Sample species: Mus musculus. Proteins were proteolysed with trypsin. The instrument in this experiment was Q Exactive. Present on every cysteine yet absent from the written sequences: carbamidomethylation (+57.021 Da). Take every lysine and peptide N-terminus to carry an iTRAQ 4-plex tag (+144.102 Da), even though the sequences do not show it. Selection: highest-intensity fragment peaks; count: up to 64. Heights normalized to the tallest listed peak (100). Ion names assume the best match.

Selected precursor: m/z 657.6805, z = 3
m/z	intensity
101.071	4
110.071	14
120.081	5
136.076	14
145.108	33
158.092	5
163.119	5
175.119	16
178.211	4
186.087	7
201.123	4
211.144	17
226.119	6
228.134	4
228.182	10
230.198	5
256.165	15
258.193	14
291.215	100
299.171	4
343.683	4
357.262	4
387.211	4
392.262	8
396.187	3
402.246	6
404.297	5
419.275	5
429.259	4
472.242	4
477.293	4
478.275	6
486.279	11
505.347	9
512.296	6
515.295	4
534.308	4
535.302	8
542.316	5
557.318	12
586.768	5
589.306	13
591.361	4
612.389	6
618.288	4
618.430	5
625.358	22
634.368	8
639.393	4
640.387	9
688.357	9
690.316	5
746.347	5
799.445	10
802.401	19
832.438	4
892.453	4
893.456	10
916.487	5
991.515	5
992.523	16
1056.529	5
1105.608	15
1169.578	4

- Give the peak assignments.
  291.215 -> y1 | 392.262 -> y2 | 505.347 -> y3 | 618.430 -> y4 | 258.193 -> b1 | 535.302 -> b3 | 634.368 -> b4 | 472.242 -> b7²⁺ | 586.768 -> b9-H2O²⁺ | 230.198 -> a1 | 110.071 -> Imm-H | 136.076 -> Imm-Y | 145.108 -> whole tag

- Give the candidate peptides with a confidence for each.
  LYNVHGDCSYILTK
Match confidence: 0.99
Other contenders: n/a

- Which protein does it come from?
  Mucin-2 (Muc5b, E9Q5I3), residues 444 to 457.

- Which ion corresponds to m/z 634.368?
  The signal at m/z 634.368 corresponds to b4, namely the first 4 residues (LYNV), charge 1+.